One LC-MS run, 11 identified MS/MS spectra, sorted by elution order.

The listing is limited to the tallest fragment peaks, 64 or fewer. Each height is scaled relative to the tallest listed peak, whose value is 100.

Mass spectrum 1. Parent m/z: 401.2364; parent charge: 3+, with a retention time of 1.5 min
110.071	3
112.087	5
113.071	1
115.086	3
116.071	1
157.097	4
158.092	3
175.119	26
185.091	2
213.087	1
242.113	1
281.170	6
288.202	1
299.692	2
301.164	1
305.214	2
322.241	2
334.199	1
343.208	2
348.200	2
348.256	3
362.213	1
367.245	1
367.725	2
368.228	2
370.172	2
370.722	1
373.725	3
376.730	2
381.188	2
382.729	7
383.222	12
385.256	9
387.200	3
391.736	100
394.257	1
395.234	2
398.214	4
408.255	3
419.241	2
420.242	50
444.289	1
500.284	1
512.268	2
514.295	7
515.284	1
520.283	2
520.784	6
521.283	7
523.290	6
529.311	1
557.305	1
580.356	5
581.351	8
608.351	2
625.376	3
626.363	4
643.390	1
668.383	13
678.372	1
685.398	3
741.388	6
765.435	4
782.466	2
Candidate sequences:
  (+304.21)-DPSGRPLR, very strong, 99%
Molecular formula: C45[13C]7H89N15[15N]2O15; Theoretical neutral mass: 1200.6900 Da; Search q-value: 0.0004; Source protein: Transcription factor p65 (RELA, Q04206); Protein positions: 167-174; Organism: Homo sapiens
What each peak is: 112.09: immonium R-NH3, 157.10: internal-PS-CO, 158.09: y1-NH3, 175.12: y1, 185.09: internal-PS, 242.11: internal-PSG, 288.20: y2, 299.69: y5 2+, 301.16: internal-SGR, 305.21: cleaved tag, 334.20: y6-H2O 2+, 343.21: y6 2+, 367.25: y3-H2O, 368.23: y3-NH3, 382.73: y7-H2O 2+, 383.22: y7-NH3 2+, 385.26: y3, 391.74: y7 2+, 395.23: parent-H2O 3+, 398.21: internal-PSGR, 420.24: b1, 514.30: b7 2+, 581.35: y5-NH3, 608.35: internal-PSGRPL, 668.38: y6-NH3, 685.40: y6, 765.44: y7-NH3, 782.47: y7

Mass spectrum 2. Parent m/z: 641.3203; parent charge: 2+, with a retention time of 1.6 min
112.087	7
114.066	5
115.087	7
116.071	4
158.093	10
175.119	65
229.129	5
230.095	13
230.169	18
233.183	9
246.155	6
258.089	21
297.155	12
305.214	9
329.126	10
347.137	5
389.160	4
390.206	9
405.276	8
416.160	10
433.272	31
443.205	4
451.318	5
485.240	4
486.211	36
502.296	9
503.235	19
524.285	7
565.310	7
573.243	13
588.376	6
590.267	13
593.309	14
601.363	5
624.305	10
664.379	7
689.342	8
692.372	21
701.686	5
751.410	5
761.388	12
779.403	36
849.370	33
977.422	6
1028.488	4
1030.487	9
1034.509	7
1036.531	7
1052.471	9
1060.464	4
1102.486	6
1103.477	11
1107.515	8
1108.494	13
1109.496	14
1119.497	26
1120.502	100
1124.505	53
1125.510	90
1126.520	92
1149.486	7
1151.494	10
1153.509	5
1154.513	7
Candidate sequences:
  (+304.21)-QC(+57.02)VSPC(+57.02)AR, very strong, 99%
Molecular formula: C45[13C]7H89N15[15N]2O16S2; Theoretical neutral mass: 1280.6290 Da; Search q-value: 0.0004; Source protein: von Willebrand factor (VWF, P04275); Protein positions: 303-310; Organism: Homo sapiens
What each peak is: 112.09: immonium R-NH3, 158.09: y1-NH3, 175.12: y1, 229.13: y2-NH3, 246.16: y2, 305.21: cleaved tag, 329.13: internal-PC(+57.02)A, 347.14: internal-C(+57.02)VS, 389.16: y3-NH3, 405.28: a1, 416.16: internal-SPC(+57.02)A, 433.27: b1, 486.21: y4-NH3, 503.24: y4, 565.31: a2, 573.24: y5-NH3, 590.27: y5, 593.31: b2, 664.38: a3, 689.34: y6, 692.37: b3, 751.41: a4, 761.39: b4-H2O, 779.40: b4, 849.37: y7, 1107.52: b7

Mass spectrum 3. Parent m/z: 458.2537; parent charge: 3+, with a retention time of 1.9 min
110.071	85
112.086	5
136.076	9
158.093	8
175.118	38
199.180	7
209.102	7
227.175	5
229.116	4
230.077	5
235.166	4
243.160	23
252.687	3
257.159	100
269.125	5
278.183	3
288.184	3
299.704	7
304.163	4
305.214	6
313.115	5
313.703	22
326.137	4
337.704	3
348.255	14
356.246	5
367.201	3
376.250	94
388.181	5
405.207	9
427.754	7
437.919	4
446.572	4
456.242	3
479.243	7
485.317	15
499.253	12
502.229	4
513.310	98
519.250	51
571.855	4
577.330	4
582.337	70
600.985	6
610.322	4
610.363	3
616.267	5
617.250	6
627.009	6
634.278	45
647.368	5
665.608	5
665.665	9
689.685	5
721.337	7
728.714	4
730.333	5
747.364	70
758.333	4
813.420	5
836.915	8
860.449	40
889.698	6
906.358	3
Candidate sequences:
  (+304.21)-AHLLDNTER, very strong, 99%
Molecular formula: C52[13C]7H98N16[15N]2O19; Theoretical neutral mass: 1371.7431 Da; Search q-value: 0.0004; Source protein: Vesicle transport through interaction with t-SNAREs homolog 1A (VTI1A, Q96AJ9); Protein positions: 116-124; Organism: Homo sapiens
What each peak is: 110.07: immonium H, 112.09: immonium R-NH3, 158.09: y1-NH3, 175.12: y1, 199.18: internal-LL-CO, 227.18: internal-LL, 229.12: internal-LD, 230.08: internal-DN, 257.16: b2 2+, 304.16: y2, 305.21: cleaved tag, 313.70: b3 2+, 348.26: a1, 376.25: b1, 388.18: y3-NH3, 405.21: y3, 427.75: b5 2+, 456.24: internal-LLDN, 485.32: a2, 499.25: y8 2+, 502.23: y4-NH3, 513.31: b2, 519.25: y4, 616.27: y5-H2O, 617.25: y5-NH3, 634.28: y5, 730.33: y6-NH3, 747.36: y6, 860.45: y7

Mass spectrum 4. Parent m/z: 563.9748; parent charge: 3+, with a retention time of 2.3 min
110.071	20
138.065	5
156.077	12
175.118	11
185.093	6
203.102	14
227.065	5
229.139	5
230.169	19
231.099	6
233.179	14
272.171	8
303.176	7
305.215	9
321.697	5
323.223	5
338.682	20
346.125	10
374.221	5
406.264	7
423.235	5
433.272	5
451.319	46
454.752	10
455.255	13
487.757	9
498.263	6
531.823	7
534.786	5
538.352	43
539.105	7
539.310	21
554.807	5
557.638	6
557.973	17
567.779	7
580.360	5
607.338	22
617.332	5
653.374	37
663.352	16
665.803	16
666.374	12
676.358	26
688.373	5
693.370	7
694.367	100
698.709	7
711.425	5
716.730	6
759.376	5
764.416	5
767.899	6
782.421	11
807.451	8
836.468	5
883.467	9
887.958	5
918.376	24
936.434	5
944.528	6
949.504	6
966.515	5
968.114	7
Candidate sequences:
  (+304.21)-TSNSLTEDSK(+304.21), very strong, 99%
Molecular formula: C58[13C]14H122N14[15N]4O27; Theoretical neutral mass: 1688.9078 Da; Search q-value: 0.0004; Source protein: TP53-binding protein 1 (TP53BP1, Q12888); Protein positions: 859-868; Organism: Homo sapiens
What each peak is: 203.10: internal-TE-CO, 231.10: internal-TE, 305.22: cleaved tag, 346.13: internal-TED, 406.26: b1, 451.32: y1, 538.35: y2, 557.97: parent-H2O 3+, 607.34: b3, 653.37: y3, 666.37: a4, 676.36: b4-H2O, 694.37: b4, 764.42: y4-H2O, 782.42: y4, 807.45: b5, 883.47: y5

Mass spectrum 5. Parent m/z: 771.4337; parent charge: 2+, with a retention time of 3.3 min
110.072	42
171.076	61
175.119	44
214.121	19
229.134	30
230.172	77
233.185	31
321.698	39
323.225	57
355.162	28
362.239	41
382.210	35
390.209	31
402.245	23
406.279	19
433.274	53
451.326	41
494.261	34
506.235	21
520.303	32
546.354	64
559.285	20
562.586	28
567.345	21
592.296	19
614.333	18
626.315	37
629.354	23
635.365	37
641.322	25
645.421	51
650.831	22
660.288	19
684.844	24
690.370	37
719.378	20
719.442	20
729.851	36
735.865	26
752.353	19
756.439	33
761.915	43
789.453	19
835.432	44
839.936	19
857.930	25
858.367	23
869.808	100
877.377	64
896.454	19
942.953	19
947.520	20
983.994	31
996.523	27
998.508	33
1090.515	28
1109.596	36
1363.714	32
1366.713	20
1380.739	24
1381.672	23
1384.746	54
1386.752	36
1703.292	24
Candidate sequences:
  (+304.21)-QLVSDEDK(+304.21), strong, 90%
Molecular formula: C54[13C]14H114N12[15N]4O23; Theoretical neutral mass: 1540.8594 Da; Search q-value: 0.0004; Source protein: Large ribosomal subunit protein uL3m (MRPL3, P09001); Protein positions: 63-70; Organism: Homo sapiens
What each peak is: 433.27: b1, 451.33: y1, 546.35: b2, 645.42: b3, 996.52: y6, 1109.60: y7

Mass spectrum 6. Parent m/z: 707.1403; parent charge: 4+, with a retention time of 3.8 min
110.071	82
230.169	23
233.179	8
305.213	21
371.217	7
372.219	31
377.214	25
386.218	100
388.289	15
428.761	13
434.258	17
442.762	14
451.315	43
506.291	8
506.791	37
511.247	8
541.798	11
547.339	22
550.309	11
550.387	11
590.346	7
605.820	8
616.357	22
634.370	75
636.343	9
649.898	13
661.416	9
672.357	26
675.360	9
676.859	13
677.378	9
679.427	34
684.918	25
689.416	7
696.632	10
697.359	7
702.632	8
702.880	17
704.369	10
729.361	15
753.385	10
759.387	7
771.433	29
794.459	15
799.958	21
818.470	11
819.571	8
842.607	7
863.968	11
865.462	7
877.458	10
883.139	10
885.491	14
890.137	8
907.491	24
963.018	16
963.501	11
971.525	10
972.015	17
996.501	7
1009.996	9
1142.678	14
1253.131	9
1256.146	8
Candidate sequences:
  (+304.21)-ELSHLQSENDAAK(+304.21)DEVK(+304.21), very strong, 99%
Molecular formula: C103[13C]21H204N26[15N]6O41; Theoretical neutral mass: 2824.5388 Da; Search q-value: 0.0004; Source protein: Kinesin heavy chain isoform 5A (KIF5A, Q12840); Protein positions: 469-485; Organism: Homo sapiens
What each peak is: 110.07: immonium H, 305.21: cleaved tag, 377.21: b4-H2O 2+, 386.22: b4 2+, 434.26: b1, 442.76: b5 2+, 451.32: y1, 506.79: b6 2+, 541.80: b7-NH3 2+, 547.34: b2, 550.31: b7 2+, 550.39: y2, 605.82: b8-H2O 2+, 616.36: b3-H2O, 634.37: b3, 661.42: y3-H2O, 677.38: internal-K(+304.21)DE, 679.43: y3, 684.92: y7 2+, 702.63: parent-H2O 4+, 702.88: parent-NH3 4+, 729.36: b10 2+, 759.39: b15 3+, 771.43: b4, 794.46: y4, 863.97: y10 2+, 907.49: y11 2+, 963.02: y12-NH3 2+, 971.53: y12 2+

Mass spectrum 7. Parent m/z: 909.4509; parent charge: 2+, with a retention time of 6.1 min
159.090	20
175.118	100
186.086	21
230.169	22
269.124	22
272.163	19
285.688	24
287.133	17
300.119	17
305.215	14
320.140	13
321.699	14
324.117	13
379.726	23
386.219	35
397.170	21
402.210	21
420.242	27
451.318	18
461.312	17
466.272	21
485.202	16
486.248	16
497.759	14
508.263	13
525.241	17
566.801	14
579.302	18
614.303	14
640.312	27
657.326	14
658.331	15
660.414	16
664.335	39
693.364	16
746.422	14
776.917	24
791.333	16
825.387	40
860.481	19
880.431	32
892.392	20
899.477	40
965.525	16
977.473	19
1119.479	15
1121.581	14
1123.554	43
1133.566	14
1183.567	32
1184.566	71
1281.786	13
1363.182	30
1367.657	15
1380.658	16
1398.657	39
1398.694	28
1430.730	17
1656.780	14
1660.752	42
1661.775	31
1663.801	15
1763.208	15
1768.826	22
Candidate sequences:
  (+304.21)-DSSTGQLWAYTER, strong, 90%
Molecular formula: C73[13C]7H121N19[15N]2O27; Theoretical neutral mass: 1816.8916 Da; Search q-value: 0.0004; Source protein: Vacuolar protein sorting-associated protein 18 homolog (VPS18, Q9P253); Protein positions: 372-384; Organism: Homo sapiens
What each peak is: 159.09: immonium W, 175.12: y1, 287.13: y2-NH3, 305.22: cleaved tag, 420.24: b1, 825.39: y6, 880.43: b6, 1123.55: y9, 1380.66: y12-H2O, 1398.66: y12

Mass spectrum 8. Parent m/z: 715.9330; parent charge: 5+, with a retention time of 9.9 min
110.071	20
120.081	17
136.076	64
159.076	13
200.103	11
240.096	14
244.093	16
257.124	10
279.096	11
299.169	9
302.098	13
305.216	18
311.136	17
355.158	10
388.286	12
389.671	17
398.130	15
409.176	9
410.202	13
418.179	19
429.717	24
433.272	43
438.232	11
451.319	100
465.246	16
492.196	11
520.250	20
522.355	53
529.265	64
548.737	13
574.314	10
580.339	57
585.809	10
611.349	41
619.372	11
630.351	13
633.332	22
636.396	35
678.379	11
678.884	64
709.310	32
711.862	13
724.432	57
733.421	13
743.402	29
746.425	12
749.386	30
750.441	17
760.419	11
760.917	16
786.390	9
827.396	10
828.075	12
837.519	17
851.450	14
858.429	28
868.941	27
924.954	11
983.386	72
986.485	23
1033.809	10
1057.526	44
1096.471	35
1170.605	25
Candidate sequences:
  (+304.21)-C(+57.02)EDC(+57.02)GGLLSEGDNQGC(+57.02)YPLDGHILC(+57.02)K(+304.21), strong, 90%
Molecular formula: C136[13C]14H237N37[15N]4O51S4; Theoretical neutral mass: 3574.6446 Da; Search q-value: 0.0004; Source protein: Lipoma-preferred partner (LPP, Q93052); Protein positions: 569-594; Organism: Homo sapiens
What each peak is: 110.07: immonium H, 136.08: immonium Y, 302.10: internal-EGD, 305.22: cleaved tag, 451.32: y1, 465.25: b1, 520.25: internal-PLDGH, 611.35: y2, 630.35: y8 2+, 633.33: internal-PLDGHI, 678.88: y9 2+, 709.31: b3, 724.43: y3, 760.42: y10 2+, 760.92: y10 2+ isotope, 827.40: y19 3+, 837.52: y4, 868.94: y12 2+, 983.39: b6, 1096.47: b7

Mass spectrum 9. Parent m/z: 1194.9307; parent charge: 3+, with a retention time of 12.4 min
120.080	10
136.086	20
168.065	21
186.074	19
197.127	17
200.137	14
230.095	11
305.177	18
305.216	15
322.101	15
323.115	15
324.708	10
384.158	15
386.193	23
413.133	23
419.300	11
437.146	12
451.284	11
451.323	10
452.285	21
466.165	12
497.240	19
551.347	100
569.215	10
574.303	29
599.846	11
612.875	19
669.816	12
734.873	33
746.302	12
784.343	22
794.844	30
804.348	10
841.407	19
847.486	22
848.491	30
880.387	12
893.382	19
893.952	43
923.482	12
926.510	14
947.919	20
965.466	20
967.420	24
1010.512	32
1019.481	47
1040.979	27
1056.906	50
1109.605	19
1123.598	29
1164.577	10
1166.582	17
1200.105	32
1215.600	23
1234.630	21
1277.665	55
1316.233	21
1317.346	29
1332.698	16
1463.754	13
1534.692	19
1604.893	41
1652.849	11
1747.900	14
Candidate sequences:
  (+304.21)-FVPAENDSILMNPAQDGEVQLSQNDDK(+304.21), strong, 90%
Molecular formula: C141[13C]14H246N36[15N]4O54S; Theoretical neutral mass: 3581.7805 Da; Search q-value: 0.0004; Source protein: TP53-binding protein 1 (TP53BP1, Q12888); Protein positions: 559-585; Organism: Homo sapiens
What each peak is: 120.08: immonium F, 305.22: cleaved tag, 451.32: y1, 452.29: b1, 497.24: y6-NH3 2+, 551.35: b2, 848.49: b5, 923.48: y5, 965.47: y15-H2O 2+, 1010.51: y6, 1123.60: y7, 1164.58: b8, 1234.63: y8-NH3, 1277.67: b9, 1332.70: y9-H2O

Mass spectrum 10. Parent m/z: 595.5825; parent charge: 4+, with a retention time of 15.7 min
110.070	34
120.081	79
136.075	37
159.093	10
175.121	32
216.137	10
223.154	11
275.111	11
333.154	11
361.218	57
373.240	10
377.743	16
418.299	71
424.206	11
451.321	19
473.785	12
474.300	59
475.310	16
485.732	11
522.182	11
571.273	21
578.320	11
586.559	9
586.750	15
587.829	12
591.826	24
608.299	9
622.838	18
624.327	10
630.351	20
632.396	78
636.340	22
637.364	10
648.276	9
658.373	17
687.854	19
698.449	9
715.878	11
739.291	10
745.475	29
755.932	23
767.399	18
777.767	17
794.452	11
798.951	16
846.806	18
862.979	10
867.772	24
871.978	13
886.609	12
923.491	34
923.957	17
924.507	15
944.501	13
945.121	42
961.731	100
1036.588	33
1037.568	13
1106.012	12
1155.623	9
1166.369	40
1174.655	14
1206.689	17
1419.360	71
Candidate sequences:
  (+304.21)-LVDLFGWAHLANTYISVR, very strong, 99%
Molecular formula: C106[13C]7H172N26[15N]2O28; Theoretical neutral mass: 2378.3071 Da; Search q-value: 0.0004; Source protein: Gamma-adducin (ADD3, Q9UEY8); Protein positions: 147-164; Organism: Homo sapiens
What each peak is: 110.07: immonium H, 120.08: immonium F, 136.08: immonium Y, 159.09: immonium W, 175.12: y1, 361.22: y3, 418.30: b1, 474.30: y4, 578.32: y10-H2O 2+, 622.84: y11 2+, 632.40: b3, 637.36: y5, 715.88: y12 2+, 745.48: b4, 862.98: b13-H2O 2+, 871.98: b13 2+, 923.49: y8, 944.50: b14-H2O 2+, 1155.62: y10-H2O, 1206.69: b8

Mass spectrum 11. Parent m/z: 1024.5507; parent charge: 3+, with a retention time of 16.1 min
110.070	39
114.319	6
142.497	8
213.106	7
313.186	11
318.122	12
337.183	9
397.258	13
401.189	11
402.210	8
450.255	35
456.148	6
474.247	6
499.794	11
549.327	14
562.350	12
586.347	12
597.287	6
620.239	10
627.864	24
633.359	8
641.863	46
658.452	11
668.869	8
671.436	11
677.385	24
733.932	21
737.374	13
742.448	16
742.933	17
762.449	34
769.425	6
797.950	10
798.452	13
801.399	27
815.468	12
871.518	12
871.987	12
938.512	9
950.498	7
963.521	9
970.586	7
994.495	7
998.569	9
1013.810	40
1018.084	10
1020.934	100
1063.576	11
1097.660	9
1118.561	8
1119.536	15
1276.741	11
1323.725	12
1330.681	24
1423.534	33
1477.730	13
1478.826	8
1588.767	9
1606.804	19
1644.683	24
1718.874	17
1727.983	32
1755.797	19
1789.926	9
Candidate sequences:
  (+304.21)-VVVC(+57.02)HVVGQAIQFLVSETPALGAGC(+57.02)R, strong, 90%
Molecular formula: C129[13C]7H224N36[15N]2O38S2; Theoretical neutral mass: 3070.6381 Da; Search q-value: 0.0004; Source protein: C2 domain-containing protein 2 (C2CD2, Q9Y426); Protein positions: 127-152; Organism: Homo sapiens
What each peak is: 110.07: immonium H, 313.19: internal-QAI, 318.12: y2-NH3, 450.26: b5 2+, 499.79: b6 2+, 549.33: b7 2+, 633.36: b9-NH3 2+, 641.86: b9 2+, 668.87: b10-NH3 2+, 677.39: b10 2+, 733.93: b11 2+, 762.45: b4, 797.95: b12 2+, 798.45: b12 2+ isotope, 801.40: y8, 950.50: y18-H2O 2+, 970.59: a6, 998.57: b6, 1097.66: b7, 1276.74: b21 2+, 1330.68: y13, 1477.73: y14, 1588.77: y15-NH3, 1718.87: y16, 1789.93: y17

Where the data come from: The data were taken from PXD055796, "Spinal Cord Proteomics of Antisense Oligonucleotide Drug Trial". The sample material stems from Homo sapiens. Digestion enzyme: trypsin. The mass spectrometer used was Orbitrap Astral, with HCD as the fragmentation method.